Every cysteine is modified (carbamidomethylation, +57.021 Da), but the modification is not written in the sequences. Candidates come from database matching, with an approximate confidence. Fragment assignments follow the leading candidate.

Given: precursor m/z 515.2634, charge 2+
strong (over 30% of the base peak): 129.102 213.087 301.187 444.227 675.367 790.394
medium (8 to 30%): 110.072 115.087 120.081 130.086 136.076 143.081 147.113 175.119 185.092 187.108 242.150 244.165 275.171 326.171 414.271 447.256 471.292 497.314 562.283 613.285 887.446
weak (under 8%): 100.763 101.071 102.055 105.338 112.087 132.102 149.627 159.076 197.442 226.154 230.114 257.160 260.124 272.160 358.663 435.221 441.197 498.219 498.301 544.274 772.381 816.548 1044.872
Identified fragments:
147.113 → y1 +K
275.171 → y2 +Q
447.256 → y4 +AT
562.283 → y5 +D
675.367 → y6 +L
790.394 → y7 +D
887.446 → y8 +P
444.227 → y8(2+)
143.081 → b2 +AA
129.102 → y1-18
130.086 → y1-17
257.160 → y2-18
544.274 → y5-18
772.381 → y7-18
435.221 → y8-18(2+)
115.087 → a2
185.092 → int PD-28
213.087 → int PD
230.114 → int TQ
326.171 → int PDL
441.197 → int PDLD
613.285 → int PDLDAT
101.071 → imm(Q)
Best candidate: AAPDLDATQK (confidence 99%)
Elemental formula: C43H72N12O17
Monoisotopic mass: 1028.5138 Da
Matched intensity: 63%
Cleavages seen: 7 of 9
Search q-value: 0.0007
Protein match: ESX-1 secretion-associated protein EspI (espI, P9WJC5)
Precursor neutral mass: 1028.512 Da
Residues whose order the peaks leave open: A7-T8

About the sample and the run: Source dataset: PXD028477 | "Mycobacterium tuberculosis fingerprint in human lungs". Organisms in this study: Homo sapiens and Mycobacterium tuberculosis H37Rv. Sample details: material: exhaled breath condensate; extract: total protein, trypsin digest. The digest was prepared with trypsin. Data acquired on Q Exactive HF-X.